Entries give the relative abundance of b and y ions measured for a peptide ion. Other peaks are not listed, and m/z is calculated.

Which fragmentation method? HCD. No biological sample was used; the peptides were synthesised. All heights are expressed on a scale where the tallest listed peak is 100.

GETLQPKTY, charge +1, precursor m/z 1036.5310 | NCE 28
187.071  1 b2
288.119  11 b3
401.203  8 b4
411.224  4 y3
508.277  100 y4
529.262  9 b5
626.314  2 b6
636.335  5 y5
749.419  3 y6
754.409  2 b7
850.467  7 y7
855.457  21 b8

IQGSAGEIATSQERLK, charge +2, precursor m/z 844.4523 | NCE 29
242.150  50 b2
299.171  20 b3
416.298  10 y3
643.305  20 b7
651.854  10 y12^2+
695.370  10 y13^2+
723.881  100 y14^2+
756.389  10 b8
760.431  20 y6
787.910  70 y15^2+
827.426  20 b9
861.479  50 y7
932.516  90 y8
1045.600  60 y9
1174.643  20 y10
1231.664  60 y11
1302.701  30 y12
1389.733  10 y13
1428.708  10 b14
1446.755  90 y14

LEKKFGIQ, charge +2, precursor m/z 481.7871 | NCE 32
147.076  100 y1
243.134  30 b2
260.160  8 y2
317.182  2 y3
352.211  10 b6^2+
360.724  15 y6^2+
371.229  3 b3
408.753  2 b7^2+
425.245  14 y7^2+
464.250  14 y4
499.324  5 b4
592.345  39 y5
646.392  6 b5
703.414  35 b6
720.440  100 y6
816.498  21 b7
849.483  39 y7

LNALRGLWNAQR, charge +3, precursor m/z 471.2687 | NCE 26
175.119  4 y1
228.134  14 b2
299.171  2 b3
303.178  3 y2
374.215  11 y3
488.258  20 y4
500.775  27 y8^2+
557.317  20 y9^2+
592.836  94 y10^2+
649.857  100 y11^2+
674.337  9 y5
738.462  5 b7
844.442  2 y7
1000.544  3 y8

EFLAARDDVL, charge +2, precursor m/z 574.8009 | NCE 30
132.102  45 y1
231.170  6 y2
277.118  48 b2
390.202  9 b3
436.745  2 y8^2+
459.719  1 b8^2+
617.325  13 y5
688.362  46 y6
759.400  100 y7
803.405  1 b7
872.484  74 y8
918.432  35 b8
1017.500  16 b9
1019.552  3 y9

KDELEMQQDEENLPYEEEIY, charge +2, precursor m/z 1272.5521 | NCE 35
182.081  73 y1
244.129  47 b2
295.165  73 y2
424.208  7 y3
486.256  49 b4
553.250  8 y4
615.298  94 b5
688.288  12 b11^2+
745.309  29 b12^2+
746.339  91 b6
801.851  60 b13^2+
850.378  7 b14^2+
874.398  84 b7
942.409  100 y7
1002.456  43 b8
1055.493  7 y8
1117.483  52 b9
1125.473  6 b18^2+
1246.526  30 b10
1375.568  28 b11
1489.611  20 b12
1602.695  23 b13

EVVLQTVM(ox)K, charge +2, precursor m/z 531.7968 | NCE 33
147.113  16 y1
229.118  100 b2
294.148  80 y2
311.665  3 y5^2+
328.187  22 b3
368.207  9 y6^2+
393.217  30 y3
417.741  2 y7^2+
441.271  2 b4
494.264  75 y4
622.323  64 y5
735.407  81 y6
834.475  47 y7